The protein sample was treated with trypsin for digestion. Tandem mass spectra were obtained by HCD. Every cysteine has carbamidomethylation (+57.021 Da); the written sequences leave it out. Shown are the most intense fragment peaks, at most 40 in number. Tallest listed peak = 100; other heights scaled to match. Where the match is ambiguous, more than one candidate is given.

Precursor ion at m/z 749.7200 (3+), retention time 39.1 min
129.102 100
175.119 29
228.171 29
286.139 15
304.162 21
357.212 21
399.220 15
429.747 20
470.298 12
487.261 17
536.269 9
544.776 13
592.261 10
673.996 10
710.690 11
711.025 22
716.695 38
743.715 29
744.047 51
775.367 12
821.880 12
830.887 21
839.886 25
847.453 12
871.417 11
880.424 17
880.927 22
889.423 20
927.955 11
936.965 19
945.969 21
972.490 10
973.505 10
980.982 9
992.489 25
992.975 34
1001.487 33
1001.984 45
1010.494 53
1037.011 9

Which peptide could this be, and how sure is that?
VKELVEFAQDDDRLREER (0.99)

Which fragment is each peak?
- 175.119: y1
- 304.162: y2
- 429.747: y6 2+
- 973.505: y7
- 487.261: y7 2+
- 544.776: y8 2+
- 775.367: y12 2+
- 839.886: y13 2+
- 889.423: y14 2+
- 945.969: y15 2+
- 1010.494: y16 2+
- 673.996: y16 3+
- 716.695: y17 3+
- 228.171: b2
- 357.212: b3
- 470.298: b4
- 972.490: b16 2+
- 1037.011: b17 2+
- 536.269: y8-NH3 2+
- 830.887: y13-H2O 2+
- 880.424: y14-H2O 2+
- 880.927: y14-NH3 2+
- 936.965: y15-H2O 2+
- 1001.487: y16-H2O 2+
- 1001.984: y16-NH3 2+
- 743.715: p-H2O 3+
- 744.047: p-NH3 3+